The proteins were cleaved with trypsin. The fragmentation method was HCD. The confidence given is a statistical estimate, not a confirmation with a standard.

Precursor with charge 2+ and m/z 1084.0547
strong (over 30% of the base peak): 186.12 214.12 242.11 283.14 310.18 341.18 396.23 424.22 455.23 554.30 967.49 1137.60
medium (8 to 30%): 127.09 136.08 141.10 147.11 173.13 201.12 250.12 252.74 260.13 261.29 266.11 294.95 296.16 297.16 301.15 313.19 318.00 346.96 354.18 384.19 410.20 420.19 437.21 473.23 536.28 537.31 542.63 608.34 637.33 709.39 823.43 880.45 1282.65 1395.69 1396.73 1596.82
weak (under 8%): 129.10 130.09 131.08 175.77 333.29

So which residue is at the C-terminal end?
Lysine (K).

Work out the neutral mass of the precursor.
2166.095 Da; that is (m/z − 1.00728) times 2.

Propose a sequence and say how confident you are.
1. NVSATVSINGSGISGNTAINYK: confident

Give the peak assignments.
129.10 y1-H2O, 130.09 y1-NH3, 136.08 imm Y, 147.11 y1, 173.13 TV-CO internal, 186.12 a2, 201.12 TV internal, 214.12 b2, 242.11 SAT-H2O internal, 260.13 SAT internal, 283.14 b3-H2O, 301.15 b3, 310.18 y2, 354.18 b4-H2O, 424.22 y3, 455.23 b5-H2O, 473.23 b5, 537.31 y4, 554.30 b6-H2O, 608.34 y5, 709.39 y6, 823.43 y7, 880.45 y8, 967.49 y9, 1137.60 y11, 1395.69 y14

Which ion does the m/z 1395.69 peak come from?
m/z 1395.69: y14, the last 14 residues (NGSGISGNTAINYK), charge 1+.

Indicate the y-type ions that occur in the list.
y1, y2, y3, y4, y5, y6, y7, y8, y9, y11 and y14.

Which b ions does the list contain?
b2, b3 and b5.